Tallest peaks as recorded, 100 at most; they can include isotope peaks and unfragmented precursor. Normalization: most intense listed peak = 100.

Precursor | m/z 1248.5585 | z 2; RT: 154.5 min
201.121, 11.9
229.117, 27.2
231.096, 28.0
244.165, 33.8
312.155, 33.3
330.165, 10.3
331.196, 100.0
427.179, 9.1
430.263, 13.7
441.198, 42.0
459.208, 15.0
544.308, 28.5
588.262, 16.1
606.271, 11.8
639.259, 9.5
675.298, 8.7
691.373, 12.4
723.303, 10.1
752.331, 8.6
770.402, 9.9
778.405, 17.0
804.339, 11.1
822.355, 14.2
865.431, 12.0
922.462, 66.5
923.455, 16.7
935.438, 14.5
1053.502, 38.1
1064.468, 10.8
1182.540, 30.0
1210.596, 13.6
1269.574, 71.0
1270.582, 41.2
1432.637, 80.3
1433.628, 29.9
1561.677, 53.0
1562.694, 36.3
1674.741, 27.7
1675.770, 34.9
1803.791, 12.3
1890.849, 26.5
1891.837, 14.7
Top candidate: DLTEFSELEYSEMGSSFNVSPK
Probability: 99%
Next best: none
Molecular formula: C109H162N24O41S
Error: -1.0 ppm
Explained intensity: 87%
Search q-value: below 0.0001
Neutral mass: 2495.102 Da
Peak labels: 331.20 (y3), 1432.64 (y13), 1269.57 (y12), 922.46 (y9), 1561.68 (y14), 441.20 (b4-H2O), 1270.58 (y12 M+1), 1053.50 (y10), 1562.69 (y14 M+1), 244.17 (y2), 312.16 (b3-H2O), 1182.54 (y11), 544.31 (y5), 231.10 (internal TE), 1674.74 (y15), 229.12 (b2), 1890.85 (y17), 778.41 (y7), 588.26 (b5-H2O), 459.21 (b4), 1891.84 (y17 M+1), 935.44 (b8), 822.36 (b7), 430.26 (y4), 691.37 (y6), 1803.79 (y16), 865.43 (y8), 201.12 (a2), 606.27 (b5), 804.34 (b7-H2O), 1064.47 (b9), 330.17 (b3), 675.30 (b6-H2O)

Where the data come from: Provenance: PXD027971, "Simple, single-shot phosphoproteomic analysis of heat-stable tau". Species in the dataset: Macaca mulatta and Rattus norvegicus. Recorded for this sample: material: dorsolateral prefrontal cortex; time: 19.5 years of age; age group: aged, low tau phosphorylation; extract: heat-stable fraction, total lysate (unenriched). Cleavage enzyme: trypsin. Instrument used: Q Exactive.